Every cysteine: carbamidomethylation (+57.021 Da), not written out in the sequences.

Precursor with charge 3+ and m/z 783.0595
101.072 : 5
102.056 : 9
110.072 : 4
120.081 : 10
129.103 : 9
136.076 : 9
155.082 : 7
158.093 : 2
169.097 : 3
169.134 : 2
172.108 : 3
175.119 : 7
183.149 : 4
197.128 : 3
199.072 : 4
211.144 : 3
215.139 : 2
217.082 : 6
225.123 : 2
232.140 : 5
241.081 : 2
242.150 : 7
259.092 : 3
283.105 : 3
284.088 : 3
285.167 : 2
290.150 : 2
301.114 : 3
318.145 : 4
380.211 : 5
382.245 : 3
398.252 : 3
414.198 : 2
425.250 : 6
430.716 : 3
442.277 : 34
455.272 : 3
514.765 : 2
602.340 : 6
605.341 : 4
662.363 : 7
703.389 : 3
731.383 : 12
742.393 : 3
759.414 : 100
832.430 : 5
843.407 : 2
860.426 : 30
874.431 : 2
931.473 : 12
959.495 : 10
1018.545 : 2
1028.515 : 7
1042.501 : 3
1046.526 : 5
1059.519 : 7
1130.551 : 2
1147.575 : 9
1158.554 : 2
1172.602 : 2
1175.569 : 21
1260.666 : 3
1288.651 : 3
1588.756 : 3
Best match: RQLGFEEVSELQGDPGYPLGR
Match confidence: 99%
Precursor error: -1.6 ppm | Intensity explained: 87% | Protein match: Integrin alpha-L (ITGAL, P20701) | Location: 500-520 | Protein's organism: Homo sapiens | Precursor neutral mass: 2346.157 Da | Order not shown by the fragments: R1-Q2, Q12-D14, P18-L19
Labelled peaks:
101.072 : 5 (imm(Q))
102.056 : 9 (imm(E))
110.072 : 4 (unassigned)
120.081 : 10 (imm(F))
129.103 : 9 (unassigned)
136.076 : 9 (imm(Y))
155.082 : 7 (int. PG)
158.093 : 2 (y1-17)
169.097 : 3 (unassigned)
169.134 : 2 (unassigned)
172.108 : 3 (unassigned)
175.119 : 7 (y1)
183.149 : 4 (int. PL-28)
197.128 : 3 (unassigned)
199.072 : 4 (int. SE-18)
211.144 : 3 (int. PL)
215.139 : 2 (unassigned)
217.082 : 6 (int. SE)
225.123 : 2 (unassigned)
232.140 : 5 (y2)
241.081 : 2 (int. EE-18)
242.150 : 7 (int. QL)
259.092 : 3 (int. EE)
283.105 : 3 (unassigned)
284.088 : 3 (unassigned)
285.167 : 2 (b2)
290.150 : 2 (unassigned)
301.114 : 3 (int. QGD)
318.145 : 4 (int. PGY)
380.211 : 5 (y7(2+))
382.245 : 3 (unassigned)
398.252 : 3 (b3)
414.198 : 2 (int. LQGD)
425.250 : 6 (y4-17)
430.716 : 3 (b7(2+))
442.277 : 34 (y4)
455.272 : 3 (b4)
514.765 : 2 (b9-18(2+))
602.340 : 6 (b5)
605.341 : 4 (y5)
662.363 : 7 (y6)
703.389 : 3 (a6)
731.383 : 12 (b6)
742.393 : 3 (y7-17)
759.414 : 100 (y7)
832.430 : 5 (a7)
843.407 : 2 (b15(2+))
860.426 : 30 (b7)
874.431 : 2 (unassigned)
931.473 : 12 (unassigned)
959.495 : 10 (b8)
1018.545 : 2 (unassigned)
1028.515 : 7 (b9-18)
1042.501 : 3 (y10-17)
1046.526 : 5 (b9)
1059.519 : 7 (y10)
1130.551 : 2 (unassigned)
1147.575 : 9 (a10)
1158.554 : 2 (unassigned)
1172.602 : 2 (y11)
1175.569 : 21 (b10)
1260.666 : 3 (a11)
1288.651 : 3 (b11)
1588.756 : 3 (b14)

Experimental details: The sample analysed here came from Homo sapiens. Recorded for this sample: material: peripheral blood mononuclear cells; treatment: inflammatory stimulation; extract: cytoplasmic protein fraction; method: Q Exactive, shotgun LC-MS/MS. The enzyme used for digestion was trypsin. Fragmentation | HCD.